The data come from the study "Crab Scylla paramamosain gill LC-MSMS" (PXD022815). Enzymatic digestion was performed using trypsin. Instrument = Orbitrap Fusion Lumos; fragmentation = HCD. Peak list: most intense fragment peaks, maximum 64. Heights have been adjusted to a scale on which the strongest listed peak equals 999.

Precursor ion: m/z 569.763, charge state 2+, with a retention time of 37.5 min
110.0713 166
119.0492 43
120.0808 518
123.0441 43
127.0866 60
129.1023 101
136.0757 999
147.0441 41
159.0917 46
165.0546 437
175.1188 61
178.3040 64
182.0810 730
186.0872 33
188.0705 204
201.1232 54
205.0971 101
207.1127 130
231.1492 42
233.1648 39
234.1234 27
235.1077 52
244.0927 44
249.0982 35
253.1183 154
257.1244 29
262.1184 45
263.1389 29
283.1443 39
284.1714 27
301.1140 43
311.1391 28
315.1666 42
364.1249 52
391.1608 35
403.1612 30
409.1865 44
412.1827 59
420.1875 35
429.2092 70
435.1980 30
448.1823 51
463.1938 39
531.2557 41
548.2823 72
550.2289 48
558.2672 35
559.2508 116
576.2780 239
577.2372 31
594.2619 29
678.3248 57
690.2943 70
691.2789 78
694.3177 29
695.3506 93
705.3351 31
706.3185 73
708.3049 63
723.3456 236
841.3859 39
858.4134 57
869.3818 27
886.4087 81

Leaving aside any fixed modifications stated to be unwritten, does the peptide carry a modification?
Nope.

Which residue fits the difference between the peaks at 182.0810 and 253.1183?
A difference of 71.0373 is observed; it matches alanine (A), residue mass 71.0371.

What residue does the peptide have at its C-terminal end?
Tyrosine, i.e. Y.

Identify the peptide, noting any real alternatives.
KGENFFYAY, 0.99

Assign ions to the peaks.
immonium F 120.0808, immonium Y 136.0757, y1+ 182.0810, int(NF-CO) 234.1234, y2-H2O+ 235.1077, int(EN) 244.0927, y2+ 253.1183, int(NF) 262.1184, int(FY-CO) 283.1443, int(GEN) 301.1140, int(FY) 311.1391, b3+ 315.1666, int(ENF) 391.1608, int(NFF) 409.1865, b4-NH3+ 412.1827, b4+ 429.2092, b7-NH3++ 435.1980, int(GENF) 448.1823, a5+ 548.2823, b5-H2O+ 558.2672, b5-NH3+ 559.2508, b5+ 576.2780, a6+ 695.3506, b6-H2O+ 705.3351, b6-NH3+ 706.3185, b6+ 723.3456, a7+ 858.4134, b7-NH3+ 869.3818, b7+ 886.4087

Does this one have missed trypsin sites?
Missed after K1; count 1.

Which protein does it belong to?
Cryptocyanin (O3P69_003807, A0AAW0UFM7), residues 257 to 265 (shared; other genes: 5).

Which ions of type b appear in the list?
b3, b4, b5, b6 and b7.